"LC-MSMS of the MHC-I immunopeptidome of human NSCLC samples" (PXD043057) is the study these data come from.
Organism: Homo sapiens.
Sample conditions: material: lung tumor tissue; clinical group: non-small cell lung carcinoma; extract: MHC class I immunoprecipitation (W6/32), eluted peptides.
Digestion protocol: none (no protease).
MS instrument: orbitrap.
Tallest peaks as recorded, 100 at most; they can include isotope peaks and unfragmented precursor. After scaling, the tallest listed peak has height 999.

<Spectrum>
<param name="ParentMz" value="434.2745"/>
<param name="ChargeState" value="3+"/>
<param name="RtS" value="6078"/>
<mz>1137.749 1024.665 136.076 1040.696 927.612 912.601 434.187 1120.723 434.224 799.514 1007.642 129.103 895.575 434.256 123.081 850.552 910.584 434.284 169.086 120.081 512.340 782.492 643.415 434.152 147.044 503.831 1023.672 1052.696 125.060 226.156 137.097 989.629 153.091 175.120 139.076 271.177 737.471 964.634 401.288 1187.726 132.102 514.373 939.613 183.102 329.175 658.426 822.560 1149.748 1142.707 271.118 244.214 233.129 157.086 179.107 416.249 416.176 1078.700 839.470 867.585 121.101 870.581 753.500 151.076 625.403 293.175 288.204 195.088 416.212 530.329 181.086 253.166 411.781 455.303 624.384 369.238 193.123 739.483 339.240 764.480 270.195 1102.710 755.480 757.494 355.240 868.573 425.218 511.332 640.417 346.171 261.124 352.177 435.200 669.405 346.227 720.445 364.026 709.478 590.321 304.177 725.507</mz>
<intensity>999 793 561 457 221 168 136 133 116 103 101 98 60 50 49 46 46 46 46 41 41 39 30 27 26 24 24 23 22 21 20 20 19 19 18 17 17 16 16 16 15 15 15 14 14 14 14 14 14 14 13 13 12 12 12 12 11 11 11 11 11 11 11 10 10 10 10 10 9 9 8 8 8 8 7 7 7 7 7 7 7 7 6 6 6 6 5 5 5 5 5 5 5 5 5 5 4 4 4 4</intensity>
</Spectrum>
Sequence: YPKLRELIRL
Probability correct: 0.99
Modified residues: none; Chemical formula: C61H105N17O14; Precursor mass error: -0.8 ppm; Intensity explained: 53%; Bonds covered: 9 of 9; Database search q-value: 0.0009; Order not fixed by the main ion series: none
Explained peaks:
- y1, 132.102
- y2, 288.204
- y3, 401.288
- y4, 514.373
- y5, 643.415
- y6, 799.514
- y7, 912.601
- y8, 1040.696
- y9, 1137.749
- b2, 261.124
- y2-18, 270.195
- y2-17, 271.177
- y5-18, 625.403
- y6-17, 782.492
- y7-17, 895.575
- y8-17, 1023.672
- y8-17^2, 512.340
- y9-17, 1120.723
- a2, 233.129
- internal PK, 226.156
- internal PKL, 339.240
- internal PKLRE, 624.384
- internal PKLREL, 737.471
- imm. Y, 136.076